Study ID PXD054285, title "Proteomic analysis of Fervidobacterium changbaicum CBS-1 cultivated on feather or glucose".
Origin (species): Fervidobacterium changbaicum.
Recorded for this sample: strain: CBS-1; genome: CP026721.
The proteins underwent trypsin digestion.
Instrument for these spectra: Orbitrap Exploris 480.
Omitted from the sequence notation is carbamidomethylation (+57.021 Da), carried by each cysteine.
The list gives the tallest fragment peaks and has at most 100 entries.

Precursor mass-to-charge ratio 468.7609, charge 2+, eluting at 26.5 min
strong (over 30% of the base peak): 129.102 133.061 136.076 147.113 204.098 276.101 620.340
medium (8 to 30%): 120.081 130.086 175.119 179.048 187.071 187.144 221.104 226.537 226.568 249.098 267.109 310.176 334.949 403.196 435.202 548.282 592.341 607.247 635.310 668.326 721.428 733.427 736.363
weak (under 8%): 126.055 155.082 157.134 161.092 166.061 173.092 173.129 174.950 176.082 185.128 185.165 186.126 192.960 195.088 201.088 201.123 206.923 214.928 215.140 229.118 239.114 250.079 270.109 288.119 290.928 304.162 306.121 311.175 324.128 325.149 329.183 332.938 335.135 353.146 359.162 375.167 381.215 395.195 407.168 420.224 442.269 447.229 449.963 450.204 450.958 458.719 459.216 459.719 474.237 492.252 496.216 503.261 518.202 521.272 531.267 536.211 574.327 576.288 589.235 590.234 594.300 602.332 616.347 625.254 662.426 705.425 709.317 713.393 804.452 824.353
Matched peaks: 133.061: y1, 204.098: y2, 420.224: b4, 521.272: b5, 620.340: b6, 733.427: b7, 187.071: y2-NH3, 403.196: b4-NH3, 503.261: b5-H2O, 602.332: b6-H2O, 592.341: a6, 705.425: a7, 329.183: internal GATV, 136.076: immonium Y
Hits:
1) KYGATVIAN, 99%
Modified residues: none; Share of listed intensity explained: 29%; Cleavages seen: 5 of 8; Taxon: Fervidobacterium changbaicum; Cleavage: one end was not made by the enzyme; Residues the ladder does not order: K1-A4